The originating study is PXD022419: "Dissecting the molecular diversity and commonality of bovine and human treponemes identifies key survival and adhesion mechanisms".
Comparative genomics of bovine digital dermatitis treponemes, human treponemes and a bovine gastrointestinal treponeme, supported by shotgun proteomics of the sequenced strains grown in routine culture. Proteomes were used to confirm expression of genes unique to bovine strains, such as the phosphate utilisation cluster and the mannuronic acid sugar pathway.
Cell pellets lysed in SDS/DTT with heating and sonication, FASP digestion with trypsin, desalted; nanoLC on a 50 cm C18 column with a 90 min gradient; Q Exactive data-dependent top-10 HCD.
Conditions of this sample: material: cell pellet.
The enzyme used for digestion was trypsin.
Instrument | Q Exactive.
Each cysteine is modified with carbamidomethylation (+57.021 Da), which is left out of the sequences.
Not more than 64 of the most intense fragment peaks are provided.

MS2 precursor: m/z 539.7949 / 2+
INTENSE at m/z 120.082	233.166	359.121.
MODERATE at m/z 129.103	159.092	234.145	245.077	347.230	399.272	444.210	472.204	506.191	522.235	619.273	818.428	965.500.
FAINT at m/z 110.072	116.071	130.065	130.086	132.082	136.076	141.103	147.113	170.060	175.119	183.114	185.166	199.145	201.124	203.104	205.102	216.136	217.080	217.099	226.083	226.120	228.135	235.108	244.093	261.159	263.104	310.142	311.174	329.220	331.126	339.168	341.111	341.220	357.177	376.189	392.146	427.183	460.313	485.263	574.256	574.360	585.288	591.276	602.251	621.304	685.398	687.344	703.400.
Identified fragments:
120.082	immonium F
129.103	y1-H2O
130.086	y1-NH3
147.113	y1
183.114	int. LS-H2O
201.124	int. LS
216.136	y2-H2O
217.080	int. DE-CO
226.083	int. EN-H2O
228.135	int. NI
233.166	a2
234.145	y2
235.108	int. FD-CO
244.093	int. EN
245.077	int. DE
261.159	b2
263.104	int. FD
329.220	y3-H2O
339.168	int. ENI-H2O
341.111	int. DEN-H2O
341.220	int. NIL
347.230	y3
357.177	int. ENI
359.121	int. DEN
376.189	b3
392.146	int. FDE
460.313	y4
472.204	int. DENI
506.191	int. FDEN
574.360	y5
591.276	a5
602.251	b5-NH3
619.273	b5
703.400	y6
818.428	y7
965.500	y8
Assignment: IFDENILSK, probability 99%
Formula: C49H79N11O16 | Share of listed intensity explained: 79% | Bonds covered: 8 of 8